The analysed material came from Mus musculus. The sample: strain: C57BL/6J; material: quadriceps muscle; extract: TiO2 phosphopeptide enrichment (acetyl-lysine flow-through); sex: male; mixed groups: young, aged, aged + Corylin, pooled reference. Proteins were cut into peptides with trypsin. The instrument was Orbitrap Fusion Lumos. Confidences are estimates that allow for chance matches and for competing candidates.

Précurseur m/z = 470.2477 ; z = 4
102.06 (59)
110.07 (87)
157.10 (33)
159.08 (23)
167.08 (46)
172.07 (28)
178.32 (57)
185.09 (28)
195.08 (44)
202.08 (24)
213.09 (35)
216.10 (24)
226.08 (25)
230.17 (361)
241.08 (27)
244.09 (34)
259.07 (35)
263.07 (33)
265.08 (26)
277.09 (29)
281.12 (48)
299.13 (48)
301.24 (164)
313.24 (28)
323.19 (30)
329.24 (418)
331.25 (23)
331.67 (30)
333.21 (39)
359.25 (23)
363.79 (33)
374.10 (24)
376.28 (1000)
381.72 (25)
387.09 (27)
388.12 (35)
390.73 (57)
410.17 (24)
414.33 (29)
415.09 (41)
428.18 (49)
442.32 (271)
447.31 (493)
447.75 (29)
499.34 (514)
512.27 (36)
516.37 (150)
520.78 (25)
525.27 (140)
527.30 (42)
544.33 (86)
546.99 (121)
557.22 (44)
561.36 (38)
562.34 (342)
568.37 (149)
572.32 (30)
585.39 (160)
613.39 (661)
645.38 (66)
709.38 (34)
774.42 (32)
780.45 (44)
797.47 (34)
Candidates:
1) (tmt)-VLGNPSNEEM(ox)N(deam)AK(tmt)	98%
Mods: a TMT 6/10/11-plex tag on the N-terminus, oxidation on M10, deamidation on N11 and a TMT 6/10/11-plex tag on K13
Chemical formula: C73[13C]8H134N18[15N]2O28S
Calculated monoisotopic mass: 1876.9606 Da
Matched intensity: 78%
Backbone bonds with an ion: 9 of 12
Source protein: Myosin light chain 1/3, skeletal muscle isoform (Myl1, P05977)
Position in protein: 88-100
Identified fragments: immonium E 102.06, int PS-CO 157.10, int PS-H2O 167.08, int GN 172.07, int PS 185.09, int SN 202.08, int NE-CO 216.10, int NE-H2O 226.08, whole tag 230.17, int NE 244.09, int EM(ox)-H2O 259.07, int M(ox)N(deam) 263.07, int EM(ox) 277.09, int NPS-H2O 281.12, int NPS 299.13, a1 301.24, b1 329.24, y1-NH3 359.25, y1 376.28, a2 414.33, int PSNE 428.18, b2 442.32, y2 447.31, b3 499.34, y3-H2O 544.33, int PSNEE 557.22, y3 562.34, a4 585.39, b4 613.39, y4-CH4SO 645.38, y4 709.38, y5-CH4SO 774.42, b6-NH3 780.45, b6 797.47